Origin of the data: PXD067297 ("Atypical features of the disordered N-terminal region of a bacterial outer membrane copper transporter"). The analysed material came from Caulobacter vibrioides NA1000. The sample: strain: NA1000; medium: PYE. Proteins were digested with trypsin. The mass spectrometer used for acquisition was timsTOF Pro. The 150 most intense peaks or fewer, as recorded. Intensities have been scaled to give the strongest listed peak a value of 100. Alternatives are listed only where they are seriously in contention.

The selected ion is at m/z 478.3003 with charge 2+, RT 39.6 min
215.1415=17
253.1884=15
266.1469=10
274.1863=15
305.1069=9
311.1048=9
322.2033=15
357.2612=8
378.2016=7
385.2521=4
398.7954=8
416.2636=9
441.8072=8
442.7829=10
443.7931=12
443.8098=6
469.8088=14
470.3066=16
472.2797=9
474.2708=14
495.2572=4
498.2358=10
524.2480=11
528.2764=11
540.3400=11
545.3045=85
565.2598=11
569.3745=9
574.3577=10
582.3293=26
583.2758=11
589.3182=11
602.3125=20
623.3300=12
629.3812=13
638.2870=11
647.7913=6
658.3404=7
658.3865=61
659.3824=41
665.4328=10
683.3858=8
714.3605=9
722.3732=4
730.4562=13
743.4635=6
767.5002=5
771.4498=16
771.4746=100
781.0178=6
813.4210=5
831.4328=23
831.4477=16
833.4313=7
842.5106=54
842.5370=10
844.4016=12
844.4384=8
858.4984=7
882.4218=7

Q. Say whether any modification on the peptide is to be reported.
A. Negative.

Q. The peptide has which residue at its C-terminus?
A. Arginine [R].

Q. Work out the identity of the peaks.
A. 416.2636 y4, 528.2764 y5-NH3, 540.3400 b5, 545.3045 y5, 658.3865 y6, 771.4746 y7, 842.5106 y8

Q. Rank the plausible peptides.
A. IALLEAVAR [almost certain]